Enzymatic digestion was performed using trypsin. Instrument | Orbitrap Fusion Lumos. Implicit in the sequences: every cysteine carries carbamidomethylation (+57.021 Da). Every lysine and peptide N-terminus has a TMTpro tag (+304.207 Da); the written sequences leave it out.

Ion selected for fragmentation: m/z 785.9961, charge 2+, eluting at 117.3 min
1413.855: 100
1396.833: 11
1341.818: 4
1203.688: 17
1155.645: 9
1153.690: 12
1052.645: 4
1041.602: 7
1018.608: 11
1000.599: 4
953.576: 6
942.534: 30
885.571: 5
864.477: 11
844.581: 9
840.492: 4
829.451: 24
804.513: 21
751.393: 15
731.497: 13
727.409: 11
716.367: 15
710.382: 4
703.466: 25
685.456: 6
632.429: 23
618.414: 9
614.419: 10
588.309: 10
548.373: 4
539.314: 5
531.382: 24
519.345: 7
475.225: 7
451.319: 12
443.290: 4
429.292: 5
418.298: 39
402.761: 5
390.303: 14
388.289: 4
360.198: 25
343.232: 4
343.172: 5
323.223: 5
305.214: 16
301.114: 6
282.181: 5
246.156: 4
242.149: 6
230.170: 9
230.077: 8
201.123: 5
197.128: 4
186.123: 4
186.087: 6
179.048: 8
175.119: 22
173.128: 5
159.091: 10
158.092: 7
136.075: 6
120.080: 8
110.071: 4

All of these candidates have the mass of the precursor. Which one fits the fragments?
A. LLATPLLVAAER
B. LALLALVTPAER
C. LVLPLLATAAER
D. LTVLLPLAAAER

Answer: D, LTVLLPLAAAER.

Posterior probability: 99%
Marked peaks: 158.092 -> y1-NH3+, 175.119 -> y1+, 282.181 -> internal-PLA, 305.214 -> tag ion, 390.303 -> a1+, 418.298 -> b1+, 519.345 -> b2+, 618.414 -> b3+, 710.382 -> y7-NH3+, 727.409 -> y7+, 731.497 -> b4+, 840.492 -> y8+, 844.581 -> b5+, 953.576 -> y9+, 1052.645 -> y10+, 1153.690 -> y11+
Probable co-eluting peptide: ILTATVDNANVLLQIDNAR/3 at m/z 786.78, with 246.156 -> y2+, 360.198 -> y3+, 475.225 -> y4+, 531.382 -> b2+, 588.309 -> y5+, 632.429 -> b3+, 703.466 -> b4+, 716.367 -> y6+, 804.513 -> b5+, 829.451 -> y7+, 942.534 -> y8+, 1018.608 -> b7+, 1041.602 -> y9+, 1155.645 -> y10+, 1203.688 -> b9+